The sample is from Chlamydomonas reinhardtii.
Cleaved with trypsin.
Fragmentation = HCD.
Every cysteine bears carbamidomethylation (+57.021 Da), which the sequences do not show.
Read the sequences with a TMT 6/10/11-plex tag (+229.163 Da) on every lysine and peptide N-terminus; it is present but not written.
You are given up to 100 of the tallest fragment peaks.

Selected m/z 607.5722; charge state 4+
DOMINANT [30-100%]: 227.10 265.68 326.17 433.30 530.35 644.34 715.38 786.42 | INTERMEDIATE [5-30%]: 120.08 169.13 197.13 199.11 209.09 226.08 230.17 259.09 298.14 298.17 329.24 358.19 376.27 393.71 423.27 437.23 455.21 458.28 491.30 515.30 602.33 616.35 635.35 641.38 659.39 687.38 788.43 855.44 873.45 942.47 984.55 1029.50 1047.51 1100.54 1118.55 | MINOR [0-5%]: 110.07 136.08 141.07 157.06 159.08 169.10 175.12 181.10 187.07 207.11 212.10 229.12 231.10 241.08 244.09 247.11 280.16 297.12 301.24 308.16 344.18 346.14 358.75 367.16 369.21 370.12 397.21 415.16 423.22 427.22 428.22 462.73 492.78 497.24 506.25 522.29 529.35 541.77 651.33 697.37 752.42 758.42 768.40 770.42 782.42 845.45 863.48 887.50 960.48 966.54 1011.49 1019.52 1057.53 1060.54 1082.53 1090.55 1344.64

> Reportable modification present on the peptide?
Nope.

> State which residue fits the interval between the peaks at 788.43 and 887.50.
Difference 99.07, in line with valine (V) (residue mass 99.07).

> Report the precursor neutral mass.
A neutral mass of 2426.260 Da follows from (m/z − 1.00728) × 4.

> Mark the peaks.
376.27: y1 +K; 433.30: y2 +G; 530.35: y3 +P; 265.68: y3²⁺; 659.39: y4 +E; 788.43: y5 +E; 887.50: y6 +V; 984.55: y7 +P; 492.78: y7²⁺; 329.24: b1 +V; 458.28: b2 +E; 515.30: b3 +G; 644.34: b4 +E; 715.38: b5 +A; 786.42: b6 +A; 873.45: b7 +S; 960.48: b8 +S; 1047.51: b9 +S; 1118.55: b10 +A; 1344.64: b12 +PE; 641.38: y4-H2O; 770.42: y5-H2O; 966.54: y7-H2O; 697.37: b5-H2O; 768.40: b6-H2O; 855.44: b7-H2O; 942.47: b8-H2O; 1029.50: b9-H2O; 1100.54: b10-H2O; 301.24: a1; 616.35: a4; 687.38: a5; 758.42: a6; 845.45: a7; 1019.52: a9; 1090.55: a10; 141.07: internal AS-H2O; 159.08: internal AS; 169.10: internal AP; 169.13: internal VP-CO; 187.07: internal EG; 197.13: internal VP; 199.11: internal PE-CO; 209.09: internal PE-H2O; 227.10: internal PE; 229.12: internal EV; 231.10: internal EE-CO; 241.08: internal EE-H2O; 259.09: internal EE; 298.14: internal APE; 308.16: internal PEV-H2O; 326.17: internal PEV; 397.21: internal APEV; 423.22: internal PEVP; 455.21: internal PVEE; 522.29: internal PEVPV; 651.33: internal PEVPVE; 230.17: whole tag

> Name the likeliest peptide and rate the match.
VEGEAASSSAPEVPVEEPGK - 0.99

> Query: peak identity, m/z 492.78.
The peak at m/z 492.78 is y7²⁺: the last 7 residues (PVEEPGK), charge 2+.

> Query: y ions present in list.
y1, y2, y3, y4, y5, y6 and y7.